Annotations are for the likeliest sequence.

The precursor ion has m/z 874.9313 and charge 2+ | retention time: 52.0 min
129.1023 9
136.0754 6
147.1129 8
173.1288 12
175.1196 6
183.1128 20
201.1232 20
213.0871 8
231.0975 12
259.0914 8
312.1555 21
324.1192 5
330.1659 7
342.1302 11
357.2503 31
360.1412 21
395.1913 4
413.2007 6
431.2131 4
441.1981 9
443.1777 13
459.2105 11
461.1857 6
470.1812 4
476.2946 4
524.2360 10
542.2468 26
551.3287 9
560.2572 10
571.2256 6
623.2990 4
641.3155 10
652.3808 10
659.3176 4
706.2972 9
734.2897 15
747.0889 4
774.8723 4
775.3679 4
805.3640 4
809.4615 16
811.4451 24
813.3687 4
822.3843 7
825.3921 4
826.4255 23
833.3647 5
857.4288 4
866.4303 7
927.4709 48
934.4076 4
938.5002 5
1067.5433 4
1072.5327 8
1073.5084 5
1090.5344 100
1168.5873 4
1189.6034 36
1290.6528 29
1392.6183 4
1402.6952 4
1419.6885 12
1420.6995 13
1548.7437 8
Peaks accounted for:
147.1129 y1
357.2503 y3
551.3287 y5
652.3808 y6
826.4255 y7
927.4709 y8
1090.5344 y9
1189.6034 y10
1290.6528 y11
1419.6885 y12
1548.7437 y13
774.8723 y13^2+
825.3921 y14^2+
201.1232 b2
330.1659 b3
459.2105 b4
560.2572 b5
659.3176 b6
822.3843 b7
1392.6183 b12
129.1023 y1-H2O
476.2946 y4-H2O
1072.5327 y9-H2O
1073.5084 y9-NH3
183.1128 b2-H2O
312.1555 b3-H2O
441.1981 b4-H2O
542.2468 b5-H2O
641.3155 b6-H2O
173.1288 a2
431.2131 a4
213.0871 internal TE-H2O
231.0975 internal TE
259.0914 internal EE
342.1302 internal TEE-H2O
360.1412 internal TEE
461.1857 internal TEET
470.1812 internal C(pam)TGH
136.0754 imm. Y
775.3679 y13^2+ iso1
1420.6995 y12 iso1
Plausible peptides: {"VTEETVYTC(pam)TGHPLK": "90%"}
Matched intensity: 78% | Backbone bonds with an ion: 12 of 14 | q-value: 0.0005 | From protein: Replication factor C subunit 5 (RFC5, P40937) | Measured neutral mass: 1747.848 Da

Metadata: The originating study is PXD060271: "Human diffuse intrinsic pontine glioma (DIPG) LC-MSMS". Organism of origin: Homo sapiens. Recorded for this sample: material: cells; extract: anti-Flag immunoprecipitation. The peptides result from digestion with trypsin. Mass spectrometer: Q Exactive HF. Fragmentation method: HCD.